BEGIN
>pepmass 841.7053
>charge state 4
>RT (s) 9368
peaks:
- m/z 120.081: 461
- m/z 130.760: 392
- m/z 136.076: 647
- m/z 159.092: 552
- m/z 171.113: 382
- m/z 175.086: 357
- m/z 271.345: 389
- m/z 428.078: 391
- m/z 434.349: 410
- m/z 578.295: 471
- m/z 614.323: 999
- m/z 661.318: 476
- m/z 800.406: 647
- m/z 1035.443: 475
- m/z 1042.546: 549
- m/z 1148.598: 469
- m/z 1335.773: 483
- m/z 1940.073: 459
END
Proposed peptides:
* AVMYIIAQC[Carbamidomethyl]VGAIVATAILSGITSSLVDNSLGR, 0.60
* another sequence or form, 0.40
Interpreted peaks: {"imm(Y)": 136.076, "b2": 171.113, "b5": 578.295, "y6": 661.318, "y11": 1148.598}

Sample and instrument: Sample from Mus musculus. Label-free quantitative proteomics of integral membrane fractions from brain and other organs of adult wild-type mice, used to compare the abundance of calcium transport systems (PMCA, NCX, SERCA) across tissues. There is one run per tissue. The sample: genotype: wild type; material: kidney; extract: integral membrane fraction (carbonate-extracted); time: adult. Digestion protease: trypsin.